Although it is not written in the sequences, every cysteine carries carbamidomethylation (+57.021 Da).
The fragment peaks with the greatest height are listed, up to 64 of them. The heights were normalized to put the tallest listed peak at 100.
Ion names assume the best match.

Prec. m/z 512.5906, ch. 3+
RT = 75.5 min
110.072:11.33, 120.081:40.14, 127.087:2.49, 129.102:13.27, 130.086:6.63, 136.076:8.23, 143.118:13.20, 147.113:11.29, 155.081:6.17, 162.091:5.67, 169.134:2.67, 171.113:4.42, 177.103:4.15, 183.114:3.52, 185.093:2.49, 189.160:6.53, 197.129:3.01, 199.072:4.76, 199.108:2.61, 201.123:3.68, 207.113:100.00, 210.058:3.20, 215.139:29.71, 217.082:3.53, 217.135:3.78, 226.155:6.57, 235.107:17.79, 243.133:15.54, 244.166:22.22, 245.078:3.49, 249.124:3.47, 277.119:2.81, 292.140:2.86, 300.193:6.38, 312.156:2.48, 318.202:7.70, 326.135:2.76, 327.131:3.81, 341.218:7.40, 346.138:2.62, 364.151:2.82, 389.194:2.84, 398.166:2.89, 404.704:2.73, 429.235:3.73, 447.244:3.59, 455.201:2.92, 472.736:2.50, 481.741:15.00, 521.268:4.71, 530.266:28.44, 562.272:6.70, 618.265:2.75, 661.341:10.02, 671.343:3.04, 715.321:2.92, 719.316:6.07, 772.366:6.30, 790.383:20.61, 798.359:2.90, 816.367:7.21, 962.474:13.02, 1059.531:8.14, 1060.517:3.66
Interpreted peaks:
147.11,y1
244.17,y2
404.70,y6²⁺
962.47,y8
481.74,y8²⁺
1059.53,y9
530.27,y9²⁺
243.13,b2
671.34,b6
129.10,y1-H2O
130.09,y1-NH3
226.16,y2-H2O
790.38,y6-H2O
472.74,y8-H2O²⁺
521.27,y9-H2O²⁺
312.16,b3-H2O
215.14,a2
127.09,int(PG-CO)
155.08,int(PG)
171.11,int(TP-CO)
199.07,int(ES-H2O)
199.11,int(TP)
207.11,int(SF-CO)
217.08,int(ES)
235.11,int(SF)
292.14,int(PGH)
346.14,int(ESF-H2O)
364.15,int(ESF)
389.19,int(PPGH)
455.20,int(PGHY)
618.27,int(PGHYY)
715.32,int(PPGHYY)
719.32,int(PGHYYT)
110.07,immonium H
120.08,immonium F
136.08,immonium Y
Hits: {"IESFPPGHYYTPK": 0.99}
Mods: none
Molecular formula: C74H102N16O20
Error: +2.8 ppm
Share of listed intensity explained: 76%
Observed mass: 1534.750 Da

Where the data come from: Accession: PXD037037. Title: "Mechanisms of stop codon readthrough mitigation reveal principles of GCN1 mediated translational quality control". Species listed for the study: Caenorhabditis elegans and Homo sapiens. The enzyme used for digestion was trypsin. Instrument: Q Exactive HF (fragmentation by HCD).